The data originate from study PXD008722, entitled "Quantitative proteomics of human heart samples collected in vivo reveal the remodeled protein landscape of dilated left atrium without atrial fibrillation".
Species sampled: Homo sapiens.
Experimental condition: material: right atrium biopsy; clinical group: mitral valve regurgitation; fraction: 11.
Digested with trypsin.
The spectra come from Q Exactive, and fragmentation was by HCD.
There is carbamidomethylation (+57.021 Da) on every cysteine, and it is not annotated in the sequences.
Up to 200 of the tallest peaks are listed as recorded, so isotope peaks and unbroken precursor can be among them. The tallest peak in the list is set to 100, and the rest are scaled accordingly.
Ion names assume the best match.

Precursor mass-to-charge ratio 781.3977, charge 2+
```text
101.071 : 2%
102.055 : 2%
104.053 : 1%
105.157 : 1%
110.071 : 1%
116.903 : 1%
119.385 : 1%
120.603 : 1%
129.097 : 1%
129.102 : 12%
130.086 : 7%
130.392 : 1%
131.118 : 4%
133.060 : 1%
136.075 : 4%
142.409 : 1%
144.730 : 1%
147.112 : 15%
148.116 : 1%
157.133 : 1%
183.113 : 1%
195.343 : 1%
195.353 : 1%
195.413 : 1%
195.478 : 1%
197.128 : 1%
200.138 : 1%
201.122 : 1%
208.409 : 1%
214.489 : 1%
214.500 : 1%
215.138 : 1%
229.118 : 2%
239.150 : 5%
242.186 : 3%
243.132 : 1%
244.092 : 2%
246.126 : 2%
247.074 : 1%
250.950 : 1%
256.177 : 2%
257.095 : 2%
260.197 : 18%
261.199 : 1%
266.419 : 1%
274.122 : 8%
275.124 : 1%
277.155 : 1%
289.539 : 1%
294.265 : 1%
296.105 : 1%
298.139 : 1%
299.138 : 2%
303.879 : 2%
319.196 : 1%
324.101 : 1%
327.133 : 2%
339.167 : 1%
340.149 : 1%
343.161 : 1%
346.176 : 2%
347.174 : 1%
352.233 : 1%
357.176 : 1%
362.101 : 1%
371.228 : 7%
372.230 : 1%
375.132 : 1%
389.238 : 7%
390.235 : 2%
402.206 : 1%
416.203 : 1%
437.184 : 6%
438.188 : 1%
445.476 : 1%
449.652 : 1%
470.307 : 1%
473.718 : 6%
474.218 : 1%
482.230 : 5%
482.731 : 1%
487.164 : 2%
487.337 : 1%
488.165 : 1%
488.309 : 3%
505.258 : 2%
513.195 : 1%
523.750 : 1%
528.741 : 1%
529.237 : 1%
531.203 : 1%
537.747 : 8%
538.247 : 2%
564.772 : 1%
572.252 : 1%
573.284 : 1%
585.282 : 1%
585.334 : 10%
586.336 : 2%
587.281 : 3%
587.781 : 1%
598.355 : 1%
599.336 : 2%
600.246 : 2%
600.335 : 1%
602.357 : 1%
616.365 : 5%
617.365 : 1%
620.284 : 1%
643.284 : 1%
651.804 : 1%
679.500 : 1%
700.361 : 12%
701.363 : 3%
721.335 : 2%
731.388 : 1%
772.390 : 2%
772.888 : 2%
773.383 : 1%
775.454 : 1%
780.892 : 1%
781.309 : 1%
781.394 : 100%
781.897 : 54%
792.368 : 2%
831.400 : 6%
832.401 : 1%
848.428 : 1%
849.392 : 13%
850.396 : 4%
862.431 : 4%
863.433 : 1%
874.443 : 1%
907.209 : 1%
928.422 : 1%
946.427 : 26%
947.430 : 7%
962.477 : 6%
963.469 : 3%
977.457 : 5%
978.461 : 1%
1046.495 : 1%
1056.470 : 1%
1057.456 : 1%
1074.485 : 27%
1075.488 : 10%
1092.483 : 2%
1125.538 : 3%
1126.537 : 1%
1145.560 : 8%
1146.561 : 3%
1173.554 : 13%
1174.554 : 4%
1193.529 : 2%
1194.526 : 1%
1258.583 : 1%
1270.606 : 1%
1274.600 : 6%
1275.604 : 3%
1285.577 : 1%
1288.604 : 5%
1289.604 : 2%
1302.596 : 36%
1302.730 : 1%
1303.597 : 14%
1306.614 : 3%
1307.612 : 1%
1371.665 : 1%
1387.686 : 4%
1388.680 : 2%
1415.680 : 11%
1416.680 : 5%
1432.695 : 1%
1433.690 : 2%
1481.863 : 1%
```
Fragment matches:
147.112 y1 +K
260.197 y2 +L
389.238 y3 +E
488.309 y4 +V
616.365 y5 +Q
731.388 y6 +D
862.431 y7 +M
977.457 y8 +D
1092.483 y9 +D
1193.529 y10 +T
1306.614 y11 +I
256.177 b2 +VR
470.307 b4 +IT
585.334 b5 +D
700.361 b6 +D
831.400 b7 +M
416.203 b7(2+)
946.427 b8 +D
473.718 b8(2+)
1074.485 b9 +Q
537.747 b9(2+)
1173.554 b10 +V
587.281 b10(2+)
1302.596 b11 +E
651.804 b11(2+)
1415.680 b12 +L
129.102 y1-H2O
130.086 y1-NH3
242.186 y2-H2O
371.228 y3-H2O
598.355 y5-H2O
599.336 y5-NH3
1288.604 y11-H2O
239.150 b2-NH3
352.233 b3-NH3
928.422 b8-H2O
1056.470 b9-H2O
1057.456 b9-NH3
528.741 b9-H2O(2+)
1285.577 b11-NH3
643.284 b11-NH3(2+)
1046.495 a9
1145.560 a10
1274.600 a11
1387.686 a12
772.390 prec-H2O(2+)
772.888 prec-NH3(2+)
781.394 prec(2+)
197.128 IT-H2O internal
201.122 VE-CO internal
215.138 IT internal
229.118 VE internal
243.132 EL internal
244.092 DQ internal
247.074 DM internal
339.167 QVE-H2O internal
343.161 DQV internal
357.176 QVE internal
362.101 DDM internal
375.132 MDQ internal
101.071 imm Q
102.055 imm E
104.053 imm M
148.116 y1 iso1
261.199 y2 iso1
372.230 y3-H2O iso1
474.218 b8(2+) iso1
538.247 b9(2+) iso1
586.336 b5 iso1
587.781 b10(2+) iso1
600.335 y5-NH3 iso1
617.365 y5 iso1
701.363 b6 iso1
773.383 prec-NH3(2+) iso1
781.897 prec(2+) iso1
832.401 b7 iso1
863.433 y7 iso1
947.430 b8 iso1
978.461 y8 iso1
1075.488 b9 iso1
1146.561 a10 iso1
1174.554 b10 iso1
1194.526 y10 iso1
1275.604 a11 iso1
1289.604 y11-H2O iso1
1303.597 b11 iso1
1307.612 y11 iso1
1388.680 a12 iso1
1416.680 b12 iso1
Sequence: VRITDDMDQVELK
ID confidence: 99%
Runners-up: none
Calculated mass: 1560.7818 Da
Precursor error: -0.6 ppm
Order taken from the database: V1-R2
Probably mixed in: LCYYIGATDDAATK [z=2] - b2 274.122, y3 319.196, y4 390.235, b3 437.184, y5 505.258, b4 600.246, y6 620.284, y7 721.335, y8 792.368, y9 849.392, y10 962.477, y11 1125.538